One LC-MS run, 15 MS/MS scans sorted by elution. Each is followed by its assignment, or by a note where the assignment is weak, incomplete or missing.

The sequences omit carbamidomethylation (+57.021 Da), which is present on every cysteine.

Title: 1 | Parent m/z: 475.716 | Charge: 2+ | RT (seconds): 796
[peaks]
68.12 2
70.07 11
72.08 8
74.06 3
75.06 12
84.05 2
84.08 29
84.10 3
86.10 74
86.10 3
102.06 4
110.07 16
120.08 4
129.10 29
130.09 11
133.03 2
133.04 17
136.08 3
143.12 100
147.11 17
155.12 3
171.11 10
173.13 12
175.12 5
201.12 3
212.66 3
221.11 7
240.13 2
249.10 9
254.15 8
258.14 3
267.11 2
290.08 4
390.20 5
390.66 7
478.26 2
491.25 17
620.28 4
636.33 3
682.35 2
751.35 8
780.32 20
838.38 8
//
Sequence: no peptide assigned

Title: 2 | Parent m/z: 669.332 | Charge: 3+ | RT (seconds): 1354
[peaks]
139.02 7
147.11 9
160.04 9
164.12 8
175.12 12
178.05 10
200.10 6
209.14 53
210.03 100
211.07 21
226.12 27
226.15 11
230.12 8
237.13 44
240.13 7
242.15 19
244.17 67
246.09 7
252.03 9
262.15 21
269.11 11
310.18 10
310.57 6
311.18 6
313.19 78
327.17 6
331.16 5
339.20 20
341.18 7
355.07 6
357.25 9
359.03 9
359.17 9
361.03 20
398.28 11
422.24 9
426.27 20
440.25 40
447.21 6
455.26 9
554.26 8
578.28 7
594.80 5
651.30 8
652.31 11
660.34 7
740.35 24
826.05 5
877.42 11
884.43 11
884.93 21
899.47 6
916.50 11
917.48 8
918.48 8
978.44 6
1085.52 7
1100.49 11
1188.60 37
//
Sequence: HVYCQKPLTHSVYESR picked at isotope +2 (confidence 0.98)
Monoisotopic mass: 2002.9683 Da
Bonds covered: 8 of 15
Annotated peaks: 175.12 (y1), 209.14 (a2), 237.13 (b2), 262.15 (y2), 269.11 (y4-17^2), 327.17 (y5^2), 554.26 (y4), 594.80 (y10^2), 740.35 (y6), 877.42 (y7), 884.43 (y14^2), 884.93 (y14^2 M+1), 1188.60 (y10)

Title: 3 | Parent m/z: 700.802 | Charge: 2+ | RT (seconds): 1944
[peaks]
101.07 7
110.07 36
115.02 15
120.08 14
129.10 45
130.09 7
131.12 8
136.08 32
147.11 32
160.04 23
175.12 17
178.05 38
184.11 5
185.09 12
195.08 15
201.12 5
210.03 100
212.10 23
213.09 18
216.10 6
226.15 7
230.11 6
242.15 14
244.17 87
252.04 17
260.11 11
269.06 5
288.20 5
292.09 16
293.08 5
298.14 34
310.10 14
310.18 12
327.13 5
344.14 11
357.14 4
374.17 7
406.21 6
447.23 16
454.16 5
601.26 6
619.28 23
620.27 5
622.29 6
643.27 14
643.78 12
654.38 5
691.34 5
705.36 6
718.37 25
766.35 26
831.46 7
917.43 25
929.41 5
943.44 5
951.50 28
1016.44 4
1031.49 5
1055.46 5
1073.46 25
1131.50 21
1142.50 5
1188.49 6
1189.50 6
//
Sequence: NPDGSYFGDHYK picked at isotope +1 (confidence 0.99)
Monoisotopic mass: 1398.5840 Da
Bonds covered: 10 of 11
Annotated peaks: 110.07 (immonium H), 120.08 (immonium F), 129.10 (y1-18), 130.09 (y1-17), 136.08 (immonium Y), 147.11 (y1), 184.11 (a2), 195.08 (b2-17), 212.10 (b2), 310.10 (b3-17), 310.18 (y2), 327.13 (b3), 357.14 (PDGS internal), 447.23 (y3), 454.16 (b5-17), 601.26 (y5-18), 619.28 (y5), 643.27 (y11^2), 766.35 (y6), 929.41 (y7), 1016.44 (y8), 1055.46 (y9-18), 1073.46 (y9), 1188.49 (y10), 1189.50 (y10 M+1)

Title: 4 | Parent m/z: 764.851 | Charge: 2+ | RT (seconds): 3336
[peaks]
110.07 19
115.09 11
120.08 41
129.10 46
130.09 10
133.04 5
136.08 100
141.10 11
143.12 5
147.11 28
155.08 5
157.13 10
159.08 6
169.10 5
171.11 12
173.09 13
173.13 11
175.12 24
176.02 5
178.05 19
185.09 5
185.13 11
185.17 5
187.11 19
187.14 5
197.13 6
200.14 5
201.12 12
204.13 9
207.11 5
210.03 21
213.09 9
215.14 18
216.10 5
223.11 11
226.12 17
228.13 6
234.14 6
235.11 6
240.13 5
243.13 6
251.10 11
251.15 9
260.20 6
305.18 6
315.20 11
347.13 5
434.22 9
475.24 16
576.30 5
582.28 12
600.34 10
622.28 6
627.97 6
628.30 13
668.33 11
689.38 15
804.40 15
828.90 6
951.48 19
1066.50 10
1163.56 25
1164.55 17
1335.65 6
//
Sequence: YSNPDFDAAIEASK picked at isotope +1 (confidence 0.98)
Monoisotopic mass: 1526.6889 Da
Bonds covered: 10 of 13
Annotated peaks: 120.08 (immonium F), 129.10 (y1-18), 130.09 (y1-17), 136.08 (immonium Y), 147.11 (y1), 157.13 (AI-28 internal), 159.08 (AS internal), 185.09 (PD-28 internal), 185.13 (AI internal), 213.09 (PD internal), 215.14 (IE-28 internal), 223.11 (a2), 234.14 (y2), 243.13 (IE internal), 251.10 (b2), 305.18 (y3), 347.13 (b3-18), 434.22 (y4), 582.28 (y11^2), 600.34 (y6-18), 689.38 (y7), 804.40 (y8), 951.48 (y9), 1066.50 (y10), 1163.56 (y11)

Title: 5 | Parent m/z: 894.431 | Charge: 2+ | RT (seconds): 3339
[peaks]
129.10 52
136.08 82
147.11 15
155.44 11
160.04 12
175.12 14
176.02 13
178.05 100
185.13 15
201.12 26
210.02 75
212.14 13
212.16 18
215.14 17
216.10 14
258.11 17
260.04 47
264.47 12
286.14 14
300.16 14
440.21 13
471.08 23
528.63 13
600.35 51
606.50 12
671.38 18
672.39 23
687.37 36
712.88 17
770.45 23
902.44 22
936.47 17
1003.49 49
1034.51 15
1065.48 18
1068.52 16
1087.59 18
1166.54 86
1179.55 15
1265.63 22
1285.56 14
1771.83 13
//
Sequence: GEAYTVYTNTPVGGAMR picked at isotope +1 (confidence 0.85)
Monoisotopic mass: 1785.8356 Da
Bonds covered: 7 of 16
Annotated peaks: 136.08 (immonium Y), 175.12 (y1), 258.11 (b3), 687.37 (y7), 902.44 (y9), 1003.49 (y10), 1166.54 (y11), 1179.55 (b11-18), 1265.63 (y12)

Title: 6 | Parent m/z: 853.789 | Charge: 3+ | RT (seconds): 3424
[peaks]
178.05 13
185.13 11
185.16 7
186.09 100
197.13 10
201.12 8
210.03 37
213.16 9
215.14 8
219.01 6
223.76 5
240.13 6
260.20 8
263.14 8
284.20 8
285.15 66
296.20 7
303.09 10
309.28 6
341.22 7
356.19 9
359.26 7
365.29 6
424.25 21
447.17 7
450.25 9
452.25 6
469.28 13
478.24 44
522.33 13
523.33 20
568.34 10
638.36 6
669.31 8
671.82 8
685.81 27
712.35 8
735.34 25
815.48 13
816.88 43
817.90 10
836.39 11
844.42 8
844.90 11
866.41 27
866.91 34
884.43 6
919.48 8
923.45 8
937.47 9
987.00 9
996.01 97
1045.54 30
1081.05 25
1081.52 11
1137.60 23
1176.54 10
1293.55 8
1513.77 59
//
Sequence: GNLIIGSDAEEAEKITDISALASLK picked at isotope +1 (confidence 0.50)
Annotated peaks: 201.12 (y4-17^2), 260.20 (y2), 285.15 (b3), 341.22 (NLI internal), 568.34 (b6), 987.00 (y19-18^2), 996.01 (y19^2), 1081.05 (y21^2), 1081.52 (b11-18), 1137.60 (y22^2)

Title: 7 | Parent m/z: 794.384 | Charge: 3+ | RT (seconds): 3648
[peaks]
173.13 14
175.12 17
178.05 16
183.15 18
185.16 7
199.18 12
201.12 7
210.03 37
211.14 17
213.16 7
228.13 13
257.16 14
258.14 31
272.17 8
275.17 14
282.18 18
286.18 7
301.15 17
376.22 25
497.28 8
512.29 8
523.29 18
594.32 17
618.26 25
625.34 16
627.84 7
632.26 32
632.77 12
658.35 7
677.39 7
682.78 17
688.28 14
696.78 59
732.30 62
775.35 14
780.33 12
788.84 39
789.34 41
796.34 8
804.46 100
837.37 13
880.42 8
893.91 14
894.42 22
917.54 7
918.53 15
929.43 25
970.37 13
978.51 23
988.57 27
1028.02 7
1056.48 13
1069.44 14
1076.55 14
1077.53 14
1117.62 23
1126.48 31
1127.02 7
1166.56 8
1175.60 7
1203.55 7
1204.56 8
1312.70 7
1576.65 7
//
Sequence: KGDTFS[Formyl]CM[Oxidation]VGHEALPLAFTQK (confidence 0.40); KGDT[Formyl]FSCM[Oxidation]VGHEALPLAFTQK (confidence 0.40)
These differ only in where the modification sits.
Annotated peaks for the first candidate: 257.16 (y2-18), 258.14 (y2-17), 275.17 (y2), 282.18 (ALP internal), 301.15 (b3), 376.22 (y3), 523.29 (y4), 594.32 (y5), 627.84 (y11^2), 658.35 (PLAFTQ internal), 688.28 (b12-18^2), 780.33 (b14-18^2), 789.34 (b14^2), 804.46 (y7), 894.42 (b16^2), 917.54 (y8), 988.57 (y9), 1117.62 (y10), 1127.02 (y20^2)

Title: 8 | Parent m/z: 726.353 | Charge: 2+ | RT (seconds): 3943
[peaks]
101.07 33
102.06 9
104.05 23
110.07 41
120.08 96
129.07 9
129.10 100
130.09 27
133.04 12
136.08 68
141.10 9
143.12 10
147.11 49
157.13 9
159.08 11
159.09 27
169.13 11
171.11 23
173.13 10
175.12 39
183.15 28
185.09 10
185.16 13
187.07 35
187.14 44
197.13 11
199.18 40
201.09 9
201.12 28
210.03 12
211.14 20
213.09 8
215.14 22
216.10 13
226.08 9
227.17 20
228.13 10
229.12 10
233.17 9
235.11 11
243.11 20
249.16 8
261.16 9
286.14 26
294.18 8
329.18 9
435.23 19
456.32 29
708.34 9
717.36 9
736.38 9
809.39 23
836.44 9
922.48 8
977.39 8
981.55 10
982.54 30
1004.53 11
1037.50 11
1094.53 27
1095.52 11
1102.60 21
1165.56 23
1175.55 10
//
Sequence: DAVAGDITAAMPYR picked at isotope +1 (confidence 0.99)
Monoisotopic mass: 1449.6922 Da
Bonds covered: 9 of 13
Annotated peaks: 104.05 (immonium M), 136.08 (immonium Y), 159.08 (a2), 175.12 (y1), 187.07 (b2), 228.13 (VAG internal), 286.14 (b3), 435.23 (y3), 708.34 (y6), 809.39 (y7), 922.48 (y8), 1037.50 (y9), 1094.53 (y10), 1095.52 (b12-18), 1165.56 (y11)

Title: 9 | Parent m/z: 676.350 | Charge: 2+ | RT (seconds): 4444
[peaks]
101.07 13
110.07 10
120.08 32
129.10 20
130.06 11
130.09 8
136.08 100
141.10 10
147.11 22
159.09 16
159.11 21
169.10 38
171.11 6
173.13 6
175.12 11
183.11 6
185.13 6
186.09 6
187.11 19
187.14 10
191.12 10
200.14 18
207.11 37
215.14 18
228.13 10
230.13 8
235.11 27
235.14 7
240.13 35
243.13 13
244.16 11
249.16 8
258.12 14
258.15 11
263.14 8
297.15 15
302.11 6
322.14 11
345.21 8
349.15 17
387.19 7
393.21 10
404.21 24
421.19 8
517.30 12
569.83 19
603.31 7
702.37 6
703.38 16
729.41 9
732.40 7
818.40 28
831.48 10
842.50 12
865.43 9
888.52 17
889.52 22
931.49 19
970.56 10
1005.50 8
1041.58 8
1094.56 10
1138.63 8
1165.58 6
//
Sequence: VSAYIDWINE[Methyl]K (confidence 0.90)
Monoisotopic mass: 1350.6820 Da
Bonds covered: 7 of 10
Annotated peaks: 129.10 (y1-18), 130.09 (y1-17), 136.08 (immonium Y), 147.11 (y1), 159.09 (immonium W), 159.11 (a2), 169.10 (b2-18), 187.11 (b2), 200.14 (IN-28 internal), 207.11 (AY-28 internal), 228.13 (IN internal), 235.11 (AY internal), 240.13 (b3-18), 302.11 (DW internal), 322.14 (SAY internal), 387.19 (y3-17), 517.30 (y4), 703.38 (y5), 818.40 (y6), 931.49 (y7), 1094.56 (y8), 1165.58 (y9)

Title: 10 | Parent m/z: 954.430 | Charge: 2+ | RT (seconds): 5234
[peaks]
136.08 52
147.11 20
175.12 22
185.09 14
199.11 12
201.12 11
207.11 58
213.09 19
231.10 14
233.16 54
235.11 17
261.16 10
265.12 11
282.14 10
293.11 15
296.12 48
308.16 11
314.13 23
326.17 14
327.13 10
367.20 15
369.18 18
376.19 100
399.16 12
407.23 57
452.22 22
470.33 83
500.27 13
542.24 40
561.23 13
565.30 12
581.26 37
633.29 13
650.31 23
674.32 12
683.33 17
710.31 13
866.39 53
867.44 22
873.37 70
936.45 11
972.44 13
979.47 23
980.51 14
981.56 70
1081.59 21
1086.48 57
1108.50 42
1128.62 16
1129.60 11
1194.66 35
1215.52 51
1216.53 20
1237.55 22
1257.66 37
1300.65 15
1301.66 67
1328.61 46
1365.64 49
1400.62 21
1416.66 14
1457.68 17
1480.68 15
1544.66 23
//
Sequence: SFQSELENVYEEYNR picked at isotope +1 (confidence 0.99)
Monoisotopic mass: 1905.8381 Da
Bonds covered: 12 of 14
Annotated peaks: 136.08 (immonium Y), 175.12 (y1), 207.11 (a2), 235.11 (b2), 452.22 (y3), 561.23 (b5-18), 581.26 (y4), 674.32 (b6-18), 710.31 (y5), 873.37 (y6), 972.44 (y7), 1086.48 (y8), 1215.52 (y9), 1328.61 (y10), 1457.68 (y11), 1544.66 (y12)

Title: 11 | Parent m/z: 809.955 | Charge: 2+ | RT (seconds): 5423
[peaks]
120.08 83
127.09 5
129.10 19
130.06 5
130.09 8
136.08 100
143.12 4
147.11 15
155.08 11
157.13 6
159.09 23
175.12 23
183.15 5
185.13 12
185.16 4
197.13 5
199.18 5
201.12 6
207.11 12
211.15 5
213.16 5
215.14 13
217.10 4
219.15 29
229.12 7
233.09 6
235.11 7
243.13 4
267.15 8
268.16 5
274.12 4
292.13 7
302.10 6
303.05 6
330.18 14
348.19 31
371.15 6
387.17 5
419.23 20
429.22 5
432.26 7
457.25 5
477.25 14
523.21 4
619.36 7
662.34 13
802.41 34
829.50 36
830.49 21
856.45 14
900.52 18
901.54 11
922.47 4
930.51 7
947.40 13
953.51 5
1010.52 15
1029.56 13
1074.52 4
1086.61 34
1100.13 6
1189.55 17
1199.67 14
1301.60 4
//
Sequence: ALYALGEAPLPSFIR picked at isotope +1 (confidence 0.99)
Monoisotopic mass: 1616.8926 Da
Bonds covered: 9 of 14
Annotated peaks: 120.08 (immonium F), 136.08 (immonium Y), 157.13 (a2), 175.12 (y1), 183.15 (PL-28 internal), 185.13 (b2), 207.11 (YA-28 internal), 211.15 (PL internal), 235.11 (YA internal), 330.18 (b3-18), 348.19 (b3), 419.23 (b4), 619.36 (y5), 829.50 (y7), 900.52 (y8), 1029.56 (y9), 1086.61 (y10), 1199.67 (y11)

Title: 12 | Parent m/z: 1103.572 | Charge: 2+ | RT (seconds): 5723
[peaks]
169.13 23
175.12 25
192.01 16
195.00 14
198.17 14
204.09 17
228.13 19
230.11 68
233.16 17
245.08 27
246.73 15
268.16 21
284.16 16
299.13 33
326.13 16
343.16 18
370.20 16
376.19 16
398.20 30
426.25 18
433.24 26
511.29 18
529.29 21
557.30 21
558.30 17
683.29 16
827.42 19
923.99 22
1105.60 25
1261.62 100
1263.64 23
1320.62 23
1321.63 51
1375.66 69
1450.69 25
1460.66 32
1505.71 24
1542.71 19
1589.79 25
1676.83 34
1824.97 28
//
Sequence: TQSVLSTLNPEDIESMTVLK picked at isotope +1 (confidence 0.90)
Monoisotopic mass: 2204.1246 Da
Bonds covered: 5 of 19
Annotated peaks: 230.11 (b2), 299.13 (b3-18), 398.20 (b4-18), 511.29 (b5-18), 529.29 (b5), 1261.62 (y11), 1375.66 (y12), 1589.79 (y14), 1676.83 (y15)

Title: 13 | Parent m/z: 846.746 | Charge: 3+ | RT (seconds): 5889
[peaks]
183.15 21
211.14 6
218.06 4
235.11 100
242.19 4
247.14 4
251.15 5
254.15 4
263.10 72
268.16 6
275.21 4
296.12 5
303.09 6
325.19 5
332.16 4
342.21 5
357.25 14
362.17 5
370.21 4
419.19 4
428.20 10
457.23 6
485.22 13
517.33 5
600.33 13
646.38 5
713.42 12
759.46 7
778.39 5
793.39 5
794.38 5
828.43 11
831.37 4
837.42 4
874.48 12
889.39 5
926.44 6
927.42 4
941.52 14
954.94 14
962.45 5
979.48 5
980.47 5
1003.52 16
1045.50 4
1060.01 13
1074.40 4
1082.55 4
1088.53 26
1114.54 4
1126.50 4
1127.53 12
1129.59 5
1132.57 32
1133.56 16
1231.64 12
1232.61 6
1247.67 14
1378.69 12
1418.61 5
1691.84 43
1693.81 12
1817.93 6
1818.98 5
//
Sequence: DFVGPLGCPSEFVEEDIEELKK picked at isotope +1 (confidence 0.99)
Monoisotopic mass: 2536.2043 Da
Bonds covered: 15 of 21
Annotated peaks: 183.15 (PL-28 internal), 211.14 (PL internal), 218.06 (GC internal), 235.11 (a2), 242.19 (LK internal), 247.14 (FV internal), 254.15 (VGP internal), 263.10 (b2), 268.16 (GPL internal), 275.21 (y2), 325.19 (GPLG internal), 362.17 (b3), 419.19 (b4), 428.20 (PLGC internal), 517.33 (y4), 646.38 (y5), 759.46 (y6), 837.42 (y14-18^2), 874.48 (y7), 926.44 (y15^2), 954.94 (y16^2), 1003.52 (y8), 1060.01 (y18^2), 1088.53 (y19^2), 1132.57 (y9), 1231.64 (y10), 1378.69 (y11), 1691.84 (y14)

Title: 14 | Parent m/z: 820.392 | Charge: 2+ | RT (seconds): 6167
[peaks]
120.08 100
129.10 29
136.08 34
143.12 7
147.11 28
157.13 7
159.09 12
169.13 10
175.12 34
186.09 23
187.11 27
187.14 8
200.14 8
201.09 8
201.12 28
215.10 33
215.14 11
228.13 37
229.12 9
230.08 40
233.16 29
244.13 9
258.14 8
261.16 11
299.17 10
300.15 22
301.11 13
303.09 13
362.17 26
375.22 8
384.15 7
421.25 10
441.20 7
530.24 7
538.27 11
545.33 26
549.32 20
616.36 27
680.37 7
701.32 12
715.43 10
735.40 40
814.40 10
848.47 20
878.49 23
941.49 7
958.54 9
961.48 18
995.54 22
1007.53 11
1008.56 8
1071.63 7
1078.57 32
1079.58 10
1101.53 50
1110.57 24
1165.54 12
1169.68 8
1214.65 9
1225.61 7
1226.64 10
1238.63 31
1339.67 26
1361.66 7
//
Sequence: DNATQDFLWQFVR (confidence 0.90)
Monoisotopic mass: 1638.7791 Da
Bonds covered: 10 of 12
Annotated peaks: 120.08 (immonium F), 159.09 (immonium W), 175.12 (y1), 230.08 (b2), 301.11 (b3), 384.15 (b4-18), 421.25 (y3), 549.32 (y4), 735.40 (y5), 848.47 (y6), 995.54 (y7), 1110.57 (y8), 1238.63 (y9), 1339.67 (y10)

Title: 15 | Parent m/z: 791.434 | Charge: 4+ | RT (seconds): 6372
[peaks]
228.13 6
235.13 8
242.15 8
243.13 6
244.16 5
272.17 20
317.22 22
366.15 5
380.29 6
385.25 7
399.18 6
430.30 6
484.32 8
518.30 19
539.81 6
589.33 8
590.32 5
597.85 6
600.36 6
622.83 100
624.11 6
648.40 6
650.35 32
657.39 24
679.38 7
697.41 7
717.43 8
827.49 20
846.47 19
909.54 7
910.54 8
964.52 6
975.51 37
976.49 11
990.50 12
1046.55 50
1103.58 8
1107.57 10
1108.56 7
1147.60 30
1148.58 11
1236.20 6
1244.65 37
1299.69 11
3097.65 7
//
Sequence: ELGVKPLATWVAGALAGVEPEVM[Oxidation]GLGPIAATK picked at isotope +1 (confidence 0.90)
Monoisotopic mass: 3160.7206 Da
Bonds covered: 8 of 31
Annotated peaks: 228.13 (VAG internal), 242.15 (GAL internal), 243.13 (b2), 539.81 (b10-17^2), 589.33 (b11-17^2), 597.85 (b11^2), 600.36 (y6), 650.35 (y13^2), 657.39 (y7), 697.41 (b14^2), 827.49 (y9), 909.54 (b9), 910.54 (b9 M+1), 975.51 (y21-18^2), 1244.65 (b25-17^2), 1299.69 (y13)

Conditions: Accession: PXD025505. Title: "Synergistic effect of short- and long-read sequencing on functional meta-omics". Conditions of this sample: organism: human gut metagenome; material: feces; clinical group: healthy; extract: protein fraction from sequential DNA/RNA/protein extraction, in-gel tryptic digest. The digestion used trypsin. What were the spectra measured on? Q Exactive HF.